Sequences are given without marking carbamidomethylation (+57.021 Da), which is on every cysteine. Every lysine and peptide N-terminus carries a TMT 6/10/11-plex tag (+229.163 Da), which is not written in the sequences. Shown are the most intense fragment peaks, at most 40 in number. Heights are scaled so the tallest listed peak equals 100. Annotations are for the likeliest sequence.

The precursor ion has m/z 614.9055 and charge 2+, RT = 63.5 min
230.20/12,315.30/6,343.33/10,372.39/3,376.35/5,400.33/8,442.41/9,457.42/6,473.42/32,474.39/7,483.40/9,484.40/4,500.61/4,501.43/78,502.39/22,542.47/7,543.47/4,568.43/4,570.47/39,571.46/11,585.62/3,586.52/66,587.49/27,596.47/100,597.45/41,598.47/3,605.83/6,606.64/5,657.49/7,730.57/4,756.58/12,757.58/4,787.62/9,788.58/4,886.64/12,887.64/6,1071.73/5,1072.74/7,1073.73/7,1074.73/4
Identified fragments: 376.35 y1 +K; 473.42 y2 +P; 730.57 y5 +GTV; 787.62 y6 +G; 886.64 y7 +V; 343.33 b1 +I; 442.41 b2 +V; 657.49 b5 +GGT; 756.58 b6 +V; 315.30 a1; 474.39 y2 M+1; 757.58 b6 M+1; 788.58 y6 M+1; 887.64 y7 M+1
Candidates, best first:
1. IVGGTVPK - good
PTMs: only the fixed ones
Chemical formula: C51[13C]8H103N11[15N]2O14
Explained intensity: 21%
Protein: Elongation factor G (fusA, Q31PV4)
Organism: Synechococcus elongatus
Precursor neutral mass: 1227.796 Da
Residues the ladder does not order: G4-T5

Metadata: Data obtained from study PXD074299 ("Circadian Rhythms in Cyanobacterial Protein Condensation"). The sample originates from Synechococcus elongatus PCC 7942 = FACHB-805. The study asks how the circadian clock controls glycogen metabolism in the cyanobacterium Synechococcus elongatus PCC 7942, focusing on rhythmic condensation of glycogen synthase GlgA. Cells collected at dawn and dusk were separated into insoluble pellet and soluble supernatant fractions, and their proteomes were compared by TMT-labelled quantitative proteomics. Sample conditions: strain: PCC 7942; time: dusk; extract: soluble supernatant fraction. For digestion, trypsin was used. Acquired on Orbitrap Fusion Lumos with CID. MS2 resolution: low (0.5 m/z tolerance).